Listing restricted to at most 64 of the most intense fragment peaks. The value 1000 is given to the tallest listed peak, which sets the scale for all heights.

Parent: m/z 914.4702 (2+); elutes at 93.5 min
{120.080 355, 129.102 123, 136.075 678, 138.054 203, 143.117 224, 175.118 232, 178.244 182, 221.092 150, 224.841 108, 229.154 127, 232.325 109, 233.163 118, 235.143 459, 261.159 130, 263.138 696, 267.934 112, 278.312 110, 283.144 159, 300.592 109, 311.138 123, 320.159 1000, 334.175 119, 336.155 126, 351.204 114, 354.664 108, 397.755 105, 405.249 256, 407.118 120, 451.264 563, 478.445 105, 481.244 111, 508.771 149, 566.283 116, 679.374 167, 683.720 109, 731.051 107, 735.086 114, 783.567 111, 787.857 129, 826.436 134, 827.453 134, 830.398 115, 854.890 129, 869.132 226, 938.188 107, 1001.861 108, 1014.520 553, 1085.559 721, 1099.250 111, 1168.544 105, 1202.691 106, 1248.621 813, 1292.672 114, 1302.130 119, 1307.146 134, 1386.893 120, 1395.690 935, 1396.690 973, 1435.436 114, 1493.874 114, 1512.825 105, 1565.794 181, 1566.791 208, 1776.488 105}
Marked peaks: 175.118: y1 +R, 451.264: y3 +LY, 679.374: y5 +LD, 826.436: y6 +F, 1014.520: y8 +TS, 1085.559: y9 +A, 1248.621: y10 +Y, 1395.690: y11 +F, 1565.794: y13 +GI, 263.138: b2 +VY, 320.159: b3 +G, 235.143: a2, 221.092: YG internal, 233.163: IF-CO internal, 261.159: IF internal, 283.144: FY-CO internal, 311.138: FY internal, 334.175: YGI internal, 336.155: YAT internal, 481.244: YGIF internal, 120.080: Imm-F, 136.075: Imm-Y, 1396.690: y11 13C, 1566.791: y13 13C
Rank 1: VYGIFYATSFLDLYR - 99%
Calculated monoisotopic mass: 1826.9243 Da
Observed mass: 1826.926 Da

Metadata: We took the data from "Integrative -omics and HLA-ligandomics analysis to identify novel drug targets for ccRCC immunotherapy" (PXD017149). Organism(s): Homo sapiens. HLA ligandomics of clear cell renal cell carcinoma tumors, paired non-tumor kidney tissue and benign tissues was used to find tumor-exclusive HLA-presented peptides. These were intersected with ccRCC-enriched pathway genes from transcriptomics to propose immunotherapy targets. Sample conditions: material: tumor tissue; clinical group: clear cell renal cell carcinoma; extract: HLA class II peptides (Tü39 and L243 immunoprecipitation). The peptides were analyzed without enzymatic digestion. MS/MS on LTQ Orbitrap, fragmentation by HCD.